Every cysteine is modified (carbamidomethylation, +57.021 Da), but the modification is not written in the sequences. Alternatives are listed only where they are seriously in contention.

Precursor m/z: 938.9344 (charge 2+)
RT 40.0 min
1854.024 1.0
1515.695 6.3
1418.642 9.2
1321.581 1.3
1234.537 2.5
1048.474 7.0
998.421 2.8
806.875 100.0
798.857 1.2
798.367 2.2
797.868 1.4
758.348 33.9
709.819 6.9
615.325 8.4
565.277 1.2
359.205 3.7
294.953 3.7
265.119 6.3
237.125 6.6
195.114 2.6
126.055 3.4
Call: TYPPPSWGSSSDQQPSR (99%)
Calculated mass: 1875.8388 Da; Precursor mass error: +8.2 ppm; Source protein: Serine/threonine-protein kinase PAK 5 (PAK5, Q9P286); Protein positions: 410-426; Protein's organism: Homo sapiens; Observed mass: 1875.854 Da; Order not shown by the fragments: T1-Y2, G8-D12, P15-R17
Peak annotations: {"359.21": "y(3)+", "615.33": "y(5)+", "1048.47": "y(10)+", "1234.54": "y(11)+", "1321.58": "y(12)+", "1418.64": "y(13)+", "709.82": "y(13)++", "1515.70": "y(14)+", "758.35": "y(14)++", "806.88": "y(15)++", "265.12": "b(2)+", "797.87": "y(15)-H2O++", "798.37": "y(15)-NH3++", "237.13": "a(2)+", "195.11": "internal-PP", "565.28": "internal-PPPSW"}

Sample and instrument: Species of origin: Homo sapiens. Dissociation method: HCD.